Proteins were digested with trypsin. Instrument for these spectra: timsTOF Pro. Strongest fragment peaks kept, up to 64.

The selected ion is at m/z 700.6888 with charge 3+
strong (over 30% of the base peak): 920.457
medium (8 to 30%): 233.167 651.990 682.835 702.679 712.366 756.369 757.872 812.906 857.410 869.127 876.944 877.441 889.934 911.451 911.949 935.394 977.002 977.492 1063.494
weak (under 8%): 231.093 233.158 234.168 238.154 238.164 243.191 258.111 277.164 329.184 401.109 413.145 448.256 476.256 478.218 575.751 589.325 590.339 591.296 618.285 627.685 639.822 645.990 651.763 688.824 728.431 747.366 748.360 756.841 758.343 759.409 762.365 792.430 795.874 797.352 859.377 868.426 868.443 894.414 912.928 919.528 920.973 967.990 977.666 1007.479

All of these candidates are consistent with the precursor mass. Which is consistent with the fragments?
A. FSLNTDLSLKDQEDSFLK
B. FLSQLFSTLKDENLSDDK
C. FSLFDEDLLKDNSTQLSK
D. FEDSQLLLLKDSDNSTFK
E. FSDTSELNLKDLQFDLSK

Selected: B, FLSQLFSTLKDENLSDDK.

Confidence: confident
Peak identities: 233.167 = a2 | 329.184 = internal LSQ | 448.256 = a4 | 476.256 = b4 | 682.835 = y12(2+) | 747.366 = y13-18(2+) | 756.369 = y13(2+) | 812.906 = y14(2+) | 868.426 = y15-17(2+) | 876.944 = y15(2+) | 877.441 = y15(2+) iso1 | 911.451 = b16-17(2+) | 911.949 = y16-17(2+) | 920.457 = y16(2+) | 935.394 = y8 | 967.990 = y17-18(2+) | 977.002 = y17(2+) | 977.492 = b17(2+) | 1063.494 = y9